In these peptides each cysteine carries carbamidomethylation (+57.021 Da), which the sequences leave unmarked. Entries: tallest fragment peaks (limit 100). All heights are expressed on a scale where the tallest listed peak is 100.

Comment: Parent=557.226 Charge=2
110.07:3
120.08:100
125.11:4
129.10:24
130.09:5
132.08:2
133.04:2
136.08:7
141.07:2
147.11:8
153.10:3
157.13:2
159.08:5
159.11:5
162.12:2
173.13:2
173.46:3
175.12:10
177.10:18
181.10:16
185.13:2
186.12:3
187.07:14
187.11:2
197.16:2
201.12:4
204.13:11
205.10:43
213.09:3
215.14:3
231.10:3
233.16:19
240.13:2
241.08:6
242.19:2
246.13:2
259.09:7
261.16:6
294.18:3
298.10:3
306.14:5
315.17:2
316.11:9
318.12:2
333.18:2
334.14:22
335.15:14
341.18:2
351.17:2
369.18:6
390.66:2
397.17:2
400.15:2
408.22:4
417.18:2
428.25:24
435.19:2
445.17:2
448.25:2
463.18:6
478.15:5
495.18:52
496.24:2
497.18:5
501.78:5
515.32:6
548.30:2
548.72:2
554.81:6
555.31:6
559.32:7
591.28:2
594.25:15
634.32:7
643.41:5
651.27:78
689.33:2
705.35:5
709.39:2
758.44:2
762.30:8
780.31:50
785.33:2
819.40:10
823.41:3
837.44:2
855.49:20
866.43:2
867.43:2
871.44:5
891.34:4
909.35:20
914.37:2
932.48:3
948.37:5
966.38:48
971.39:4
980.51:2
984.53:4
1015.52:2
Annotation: 175.12: y1 +R; 335.15: y2 +C; 495.18: y3 +C; 594.25: y4 +V; 651.27: y5 +G; 780.31: y6 +Q[Deamidated]; 390.66: y6++; 909.35: y7 +E; 966.38: y8 +G; 205.10: b2 +FG; 334.14: b3 +E; 463.18: b4 +Q[Deamidated]; 318.12: y2-NH3; 478.15: y3-NH3; 891.34: y7-H2O; 948.37: y8-H2O; 445.17: b4-H2O; 177.10: a2; 306.14: a3; 435.19: a4; 159.08: int(GE-CO); 187.07: int(GE); 231.10: int(EQ[Deamidated]-CO); 241.08: int(EQ[Deamidated]-H2O); 259.09: int(EQ[Deamidated]); 298.10: int(GEQ[Deamidated]-H2O); 316.11: int(GEQ[Deamidated]); 120.08: imm F; 133.04: imm C(cam)
First choice: FGEQ[Deamidated]GVCCR (99%)
Mods: deamidation on Q4 | Elemental formula: C44H68N14O16S2 | Monoisotopic mass: 1112.4379 Da | Intensity explained: 62% | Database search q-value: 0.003 | Measured neutral mass: 1112.437 Da | Order not fixed by the main ion series: none

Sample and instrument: For digestion, trypsin was used. The spectra come from Orbitrap Fusion, and fragmentation was by HCD.